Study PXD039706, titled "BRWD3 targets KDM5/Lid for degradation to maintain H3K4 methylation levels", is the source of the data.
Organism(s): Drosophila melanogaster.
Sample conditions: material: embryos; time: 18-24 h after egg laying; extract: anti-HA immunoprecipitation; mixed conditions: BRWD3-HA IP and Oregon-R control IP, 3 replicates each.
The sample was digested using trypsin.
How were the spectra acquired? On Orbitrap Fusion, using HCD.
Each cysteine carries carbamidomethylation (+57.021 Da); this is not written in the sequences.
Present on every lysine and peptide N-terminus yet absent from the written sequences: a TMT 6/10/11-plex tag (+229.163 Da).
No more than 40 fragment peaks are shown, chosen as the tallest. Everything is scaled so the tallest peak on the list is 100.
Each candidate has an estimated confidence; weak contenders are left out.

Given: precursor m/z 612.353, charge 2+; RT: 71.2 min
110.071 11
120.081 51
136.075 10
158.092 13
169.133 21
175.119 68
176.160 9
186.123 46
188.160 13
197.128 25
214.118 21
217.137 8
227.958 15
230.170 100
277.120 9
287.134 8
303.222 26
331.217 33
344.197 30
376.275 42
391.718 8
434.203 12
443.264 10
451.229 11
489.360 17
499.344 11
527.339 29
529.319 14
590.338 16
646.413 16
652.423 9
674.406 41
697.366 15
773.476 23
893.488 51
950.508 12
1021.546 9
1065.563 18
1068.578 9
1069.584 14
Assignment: TPVFVFER (high, 99%)
Chemical formula: C56[13C]4H91N12[15N]O14; Matched intensity: 67%; Cleavages seen: 5 of 7; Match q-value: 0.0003; Source protein: Protein purity of essence (poe, Q9VLT5); Protein positions: 4453-4460; Protein's organism: Drosophila melanogaster; Neutral mass: 1222.691 Da
Peak labels: 175.119 y1, 451.229 y3, 697.366 y5, 893.488 y7, 331.217 b1, 527.339 b3, 674.406 b4, 773.476 b5, 158.092 y1-NH3, 287.134 y2-NH3, 434.203 y3-NH3, 303.222 a1, 499.344 a3, 646.413 a4, 169.133 internal-PV-CO, 197.128 internal-PV, 277.120 internal-FE, 344.197 internal-PVF, 443.264 internal-PVFV, 120.081 imm(F), 230.170 intact tag